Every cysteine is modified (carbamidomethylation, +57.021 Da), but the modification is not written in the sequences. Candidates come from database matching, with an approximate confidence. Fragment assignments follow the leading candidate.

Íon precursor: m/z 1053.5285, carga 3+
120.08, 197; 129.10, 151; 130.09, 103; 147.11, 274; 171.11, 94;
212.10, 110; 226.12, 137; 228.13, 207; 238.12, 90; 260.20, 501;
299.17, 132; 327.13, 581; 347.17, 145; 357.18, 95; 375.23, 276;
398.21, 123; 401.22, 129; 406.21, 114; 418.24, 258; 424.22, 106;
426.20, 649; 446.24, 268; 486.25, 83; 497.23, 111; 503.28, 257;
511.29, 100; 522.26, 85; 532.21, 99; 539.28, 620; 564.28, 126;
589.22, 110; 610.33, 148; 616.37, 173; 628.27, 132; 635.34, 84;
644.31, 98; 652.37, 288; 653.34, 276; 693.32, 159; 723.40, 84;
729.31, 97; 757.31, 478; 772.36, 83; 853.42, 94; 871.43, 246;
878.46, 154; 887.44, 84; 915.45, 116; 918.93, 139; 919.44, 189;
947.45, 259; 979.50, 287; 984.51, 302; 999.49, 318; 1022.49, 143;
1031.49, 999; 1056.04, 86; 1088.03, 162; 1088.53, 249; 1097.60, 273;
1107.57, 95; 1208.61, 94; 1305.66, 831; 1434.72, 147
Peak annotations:
* 147.11 = y1
* 260.20 = y2
* 503.28 = y4
* 616.37 = y5
* 878.46 = y7
* 979.50 = y8
* 1107.57 = y9
* 1208.61 = y10
* 1305.66 = y11
* 653.34 = y11(2+)
* 1434.72 = y12
* 918.93 = y16(2+)
* 947.45 = y17(2+)
* 1031.49 = y19(2+)
* 1088.03 = y20(2+)
* 228.13 = b3
* 446.24 = b5
* 772.36 = b8
* 871.43 = b9
* 984.51 = b10
* 1097.60 = b11
* 129.10 = y1-H2O
* 130.09 = y1-NH3
* 486.25 = y4-NH3
* 915.45 = y17-CH4SO(2+)
* 999.49 = y19-CH4SO(2+)
* 1022.49 = y19-H2O(2+)
* 1056.04 = y20-CH4SO(2+)
* 853.42 = b9-H2O
* 418.24 = a5
* 212.10 = int(PN)
* 226.12 = int(PAG)
* 327.13 = int(PND)
* 357.18 = int(LQD)
* 424.22 = int(PAGPT)
* 426.20 = int(PNDV)
* 532.21 = int(PTGM[Oxidation]E)
* 539.28 = int(PNDVI)
* 652.37 = int(PNDVII)
* 120.08 = immonium F
* 919.44 = y16(2+) 13C
* 1088.53 = y20(2+) 13C
Possible peptides: {"AGVFAPNDVIIPAGPTGM[Oxidation]EPTQTS[Formyl]FLQDLK": "85%"}
PTMs: oxidation on M18 and formylation on S24
Chemical formula: C141H220N34O46S
Monoisotopic mass: 3157.5642 Da
Precursor error: -0.2 ppm
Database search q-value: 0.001
Protein match: Large ribosomal subunit protein uL10 (rplp0, P22685)
Residues: 112-141
Protein's organism: Dictyostelium discoideum
Precursor neutral mass: 3157.564 Da

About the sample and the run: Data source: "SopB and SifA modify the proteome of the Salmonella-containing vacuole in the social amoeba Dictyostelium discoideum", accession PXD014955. The study's record names Dictyostelium discoideum and Salmonella enterica subsp. enterica serovar Typhimurium str. 14028S. Sample details: fraction: gel slice 7. The proteins had been digested by trypsin. Peptides were fragmented with HCD and the spectra were recorded on Q Exactive.